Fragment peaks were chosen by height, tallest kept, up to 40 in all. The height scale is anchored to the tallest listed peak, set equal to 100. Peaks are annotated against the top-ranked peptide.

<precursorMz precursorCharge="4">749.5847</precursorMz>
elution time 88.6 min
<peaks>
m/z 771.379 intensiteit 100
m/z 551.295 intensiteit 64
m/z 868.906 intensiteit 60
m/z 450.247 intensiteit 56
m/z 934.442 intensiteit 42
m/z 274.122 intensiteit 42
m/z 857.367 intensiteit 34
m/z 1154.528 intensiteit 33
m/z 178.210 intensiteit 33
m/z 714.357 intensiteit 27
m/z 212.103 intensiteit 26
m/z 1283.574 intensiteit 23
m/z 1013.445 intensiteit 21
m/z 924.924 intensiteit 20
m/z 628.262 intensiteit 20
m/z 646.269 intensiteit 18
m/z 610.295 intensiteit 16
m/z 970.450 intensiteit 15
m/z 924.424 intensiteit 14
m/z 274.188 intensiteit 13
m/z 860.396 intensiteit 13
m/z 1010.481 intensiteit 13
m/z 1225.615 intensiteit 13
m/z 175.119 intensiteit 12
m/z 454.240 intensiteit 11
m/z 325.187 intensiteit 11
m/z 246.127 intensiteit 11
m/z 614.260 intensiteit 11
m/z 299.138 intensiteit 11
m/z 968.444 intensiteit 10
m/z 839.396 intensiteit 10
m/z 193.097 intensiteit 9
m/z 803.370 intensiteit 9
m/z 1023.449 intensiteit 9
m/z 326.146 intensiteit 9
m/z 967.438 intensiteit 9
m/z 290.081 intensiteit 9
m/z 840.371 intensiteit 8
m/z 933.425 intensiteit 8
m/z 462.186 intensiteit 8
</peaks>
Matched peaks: 175.119 [y1], 212.103 [PN internal], 246.127 [a2], 274.122 [b2], 290.081 [C[Carbamidomethyl]E internal], 325.187 [PNL internal], 326.146 [PNN internal], 450.247 [y4], 454.240 [PNNK internal], 462.186 [b4], 551.295 [y5], 614.260 [PNLC[Carbamidomethyl]E internal], 628.262 [b6-H2O], 646.269 [b6], 714.357 [y6], 771.379 [y7], 857.367 [b8], 860.396 [y15-NH3(2+)], 868.906 [y15(2+)], 924.424 [y16-H2O(2+)], 924.924 [y16-H2O(2+)+i], 933.425 [y16(2+)], 934.442 [y8], 970.450 [b9], 1013.445 [y17(2+)], 1154.528 [y10], 1283.574 [y11]
Candidate: LC[Carbamidomethyl]MGPSPNLC[Carbamidomethyl]EPNNKEGYYGYTGAFR
Certainty: 99%
PTMs: carbamidomethylation on C2 and carbamidomethylation on C10
Precursor mass error: -0.1 ppm
Intensity explained: 81%
Observed mass: 2994.310 Da
Order taken from the database: L1-C2, M3-G4, P5-S6, P7-N8, P12-K15, G17-Y18, G23-F25

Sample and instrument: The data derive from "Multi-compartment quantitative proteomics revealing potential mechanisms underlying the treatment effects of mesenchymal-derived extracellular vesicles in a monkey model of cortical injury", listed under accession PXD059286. Sample origin: Macaca mulatta. Experimental condition: material: depleted plasma; health: cortical injury of primary motor cortex; time: 14 days after injury (before second infusion). Protease: trypsin. For these measurements the instrument was Orbitrap Fusion Lumos and fragmentation was done by HCD.